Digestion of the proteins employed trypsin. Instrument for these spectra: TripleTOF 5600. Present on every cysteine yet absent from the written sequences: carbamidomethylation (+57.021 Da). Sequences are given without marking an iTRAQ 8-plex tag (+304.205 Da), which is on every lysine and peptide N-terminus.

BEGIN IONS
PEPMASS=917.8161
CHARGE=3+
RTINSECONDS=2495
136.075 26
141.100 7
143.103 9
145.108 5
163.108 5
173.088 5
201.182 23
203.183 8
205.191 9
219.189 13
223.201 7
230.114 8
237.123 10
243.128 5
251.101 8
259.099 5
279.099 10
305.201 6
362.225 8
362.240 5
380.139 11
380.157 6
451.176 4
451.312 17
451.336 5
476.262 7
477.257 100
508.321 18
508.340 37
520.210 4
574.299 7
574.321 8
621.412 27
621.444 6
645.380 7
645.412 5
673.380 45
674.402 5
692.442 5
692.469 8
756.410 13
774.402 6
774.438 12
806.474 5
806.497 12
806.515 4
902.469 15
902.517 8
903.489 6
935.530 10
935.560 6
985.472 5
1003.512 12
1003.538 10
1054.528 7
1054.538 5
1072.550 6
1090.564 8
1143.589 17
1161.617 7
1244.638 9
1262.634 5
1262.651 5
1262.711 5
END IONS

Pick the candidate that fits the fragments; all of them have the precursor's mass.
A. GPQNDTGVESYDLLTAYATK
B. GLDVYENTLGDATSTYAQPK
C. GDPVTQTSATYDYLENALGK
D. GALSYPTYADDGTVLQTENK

Option C. Tally of matched b and y ions: 2 for A, 2 for B, 15 for C and 2 for D.

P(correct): 99%
Fragment assignments:
mz,ion
136.075,immonium Y
230.114,int TQ
251.101,int YD-28
279.099,int YD
362.240,b1
451.312,y1
477.257,b2
508.340,y2
574.321,b3
621.412,y3
673.380,b4
692.469,y4
756.410,b5-18
774.438,b5
806.497,y5
935.560,y6
1003.538,b7
1072.550,b8-18
1090.564,b8
1143.589,b9-18
1161.617,b9
1244.638,b10-18
1262.651,b10